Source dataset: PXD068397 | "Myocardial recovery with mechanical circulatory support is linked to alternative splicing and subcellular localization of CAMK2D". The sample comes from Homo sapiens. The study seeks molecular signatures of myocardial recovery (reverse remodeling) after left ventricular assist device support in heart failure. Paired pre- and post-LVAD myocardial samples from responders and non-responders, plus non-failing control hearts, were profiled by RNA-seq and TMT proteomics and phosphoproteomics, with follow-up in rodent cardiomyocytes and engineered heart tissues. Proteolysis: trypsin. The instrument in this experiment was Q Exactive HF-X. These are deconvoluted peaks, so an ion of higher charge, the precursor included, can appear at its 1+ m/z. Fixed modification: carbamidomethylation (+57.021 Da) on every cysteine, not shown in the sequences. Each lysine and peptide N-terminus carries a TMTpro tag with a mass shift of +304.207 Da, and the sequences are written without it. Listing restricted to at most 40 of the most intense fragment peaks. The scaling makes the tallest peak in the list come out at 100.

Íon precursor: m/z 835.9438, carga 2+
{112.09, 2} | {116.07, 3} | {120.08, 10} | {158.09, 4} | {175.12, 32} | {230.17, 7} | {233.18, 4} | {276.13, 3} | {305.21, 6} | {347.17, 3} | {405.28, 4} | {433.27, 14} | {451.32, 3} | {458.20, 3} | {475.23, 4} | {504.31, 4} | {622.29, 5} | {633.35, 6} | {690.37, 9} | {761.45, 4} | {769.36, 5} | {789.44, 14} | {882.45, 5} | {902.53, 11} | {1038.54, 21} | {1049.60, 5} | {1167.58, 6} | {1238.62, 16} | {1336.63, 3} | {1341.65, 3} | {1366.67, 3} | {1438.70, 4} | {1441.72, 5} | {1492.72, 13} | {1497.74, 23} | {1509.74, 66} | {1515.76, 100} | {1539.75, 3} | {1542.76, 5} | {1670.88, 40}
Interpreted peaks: y1 +R = 175.12, y3 +GD = 347.17, y4 +Q = 475.23, y5 +F = 622.29, y6 +F = 769.36, y7 +L = 882.45, y9 +GV = 1038.54, y10 +E = 1167.58, y11 +A = 1238.62, b1 +Q = 433.27, b2 +A = 504.31, b3 +E = 633.35, b4 +G = 690.37, b5 +V = 789.44, b6 +L = 902.53, b7 +F = 1049.60, y1-NH3 = 158.09, y4-NH3 = 458.20, a1 = 405.28, a5 = 761.45, parent = 1670.88, imm(R-NH3) = 112.09, imm(F) = 120.08, cleaved tag = 305.21
Match: QAEGVLFFQGDR - confident, 99%
Mods: only the fixed ones | Molecular formula: C69[13C]7H116N18[15N]2O22 | Error: -1.1 ppm | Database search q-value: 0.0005 | Taxon: Homo sapiens | Measured neutral mass: 1669.873 Da | Specificity: one end was not made by the enzyme | Order not fixed by the main ion series: G10-D11